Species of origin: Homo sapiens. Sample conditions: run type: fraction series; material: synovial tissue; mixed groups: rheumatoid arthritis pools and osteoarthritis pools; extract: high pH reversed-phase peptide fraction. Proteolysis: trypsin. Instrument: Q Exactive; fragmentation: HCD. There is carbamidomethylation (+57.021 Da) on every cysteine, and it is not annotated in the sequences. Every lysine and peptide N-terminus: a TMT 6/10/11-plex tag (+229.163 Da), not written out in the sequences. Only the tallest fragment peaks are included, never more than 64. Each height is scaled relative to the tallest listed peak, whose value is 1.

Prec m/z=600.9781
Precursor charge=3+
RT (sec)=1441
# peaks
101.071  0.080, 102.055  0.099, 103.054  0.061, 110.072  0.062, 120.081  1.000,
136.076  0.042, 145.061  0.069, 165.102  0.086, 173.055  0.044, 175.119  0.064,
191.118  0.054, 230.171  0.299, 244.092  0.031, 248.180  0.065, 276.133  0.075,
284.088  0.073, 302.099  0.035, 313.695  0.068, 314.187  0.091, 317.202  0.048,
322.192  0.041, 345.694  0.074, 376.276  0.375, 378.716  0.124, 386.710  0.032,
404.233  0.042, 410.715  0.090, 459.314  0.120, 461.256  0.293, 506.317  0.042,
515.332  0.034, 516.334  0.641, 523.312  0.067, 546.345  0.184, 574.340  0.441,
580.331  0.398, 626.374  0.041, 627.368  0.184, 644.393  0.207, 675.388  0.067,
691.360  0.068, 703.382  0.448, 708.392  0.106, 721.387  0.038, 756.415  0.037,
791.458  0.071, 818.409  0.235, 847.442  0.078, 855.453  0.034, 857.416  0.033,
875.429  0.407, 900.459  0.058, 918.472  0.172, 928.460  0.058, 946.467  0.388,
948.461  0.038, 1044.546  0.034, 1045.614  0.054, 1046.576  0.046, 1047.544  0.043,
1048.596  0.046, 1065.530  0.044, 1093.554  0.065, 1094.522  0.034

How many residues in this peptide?
It has 13 residues.

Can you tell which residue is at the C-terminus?
K (lysine).

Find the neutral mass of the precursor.
Mass (neutral) 1799.912 Da, computed as (m/z − 1.00728) × 3.

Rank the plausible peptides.
SSGIEN(+0.98)GAFQGM(+15.99)K 99%

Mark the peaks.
{"y1+": 376.276, "y2+": 523.312, "y3+": 580.331, "y4+": 708.392, "y5+": 855.453, "b1+": 317.202, "b2+": 404.233, "b3+": 461.256, "b4+": 574.340, "b5+": 703.382, "b6+": 818.409, "b7+": 875.429, "b8+": 946.467, "y2-CH4SO+": 459.314, "y3-CH4SO+": 516.334, "y4-CH4SO+": 644.393, "y4-NH3+": 691.360, "y5-CH4SO+": 791.458, "b7-H2O+": 857.416, "b8-H2O+": 928.460, "a4+": 546.345, "a5+": 675.388, "a7+": 847.442, "a8+": 918.472, "internal SG": 145.061, "internal N(+0.98)G": 173.055, "internal N(+0.98)GA": 244.092, "internal FQ": 276.133, "internal EN(+0.98)G-H2O": 284.088, "internal EN(+0.98)G": 302.099, "imm. Q": 101.071, "imm. E": 102.055, "imm. F": 120.081, "cleaved tag": 230.171}